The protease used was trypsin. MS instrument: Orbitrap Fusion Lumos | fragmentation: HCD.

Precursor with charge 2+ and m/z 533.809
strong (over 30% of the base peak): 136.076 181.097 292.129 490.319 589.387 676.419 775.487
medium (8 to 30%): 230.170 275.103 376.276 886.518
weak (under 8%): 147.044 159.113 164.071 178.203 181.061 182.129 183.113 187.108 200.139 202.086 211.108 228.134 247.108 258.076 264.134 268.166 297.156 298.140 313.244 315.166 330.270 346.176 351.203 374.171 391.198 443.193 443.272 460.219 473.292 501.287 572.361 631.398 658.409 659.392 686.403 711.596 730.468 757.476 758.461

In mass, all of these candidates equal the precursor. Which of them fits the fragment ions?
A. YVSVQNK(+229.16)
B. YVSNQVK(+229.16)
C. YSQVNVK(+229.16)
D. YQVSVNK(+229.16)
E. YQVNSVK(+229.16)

D, i.e. YQVSVNK(+229.16). Matched fragment ions of the b and y series: 2 for A, 1 for B, 2 for C, 7 for D and 5 for E.

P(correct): 0.99
Ion assignments: 136.076 (immonium Y), 159.113 (VS-28 internal), 187.108 (VS internal), 200.139 (QV-28 internal), 228.134 (QV internal), 230.170 (intact tag), 264.134 (a2), 275.103 (b2-17), 292.129 (b2), 297.156 (QVS-18 internal), 315.166 (QVS internal), 374.171 (b3-17), 376.276 (y1), 391.198 (b3), 443.272 (y6-18^2), 460.219 (b4-18), 473.292 (y2-17), 490.319 (y2), 572.361 (y3-17), 589.387 (y3), 658.409 (y4-18), 659.392 (y4-17), 676.419 (y4), 757.476 (y5-18), 758.461 (y5-17), 775.487 (y5), 886.518 (y6-17)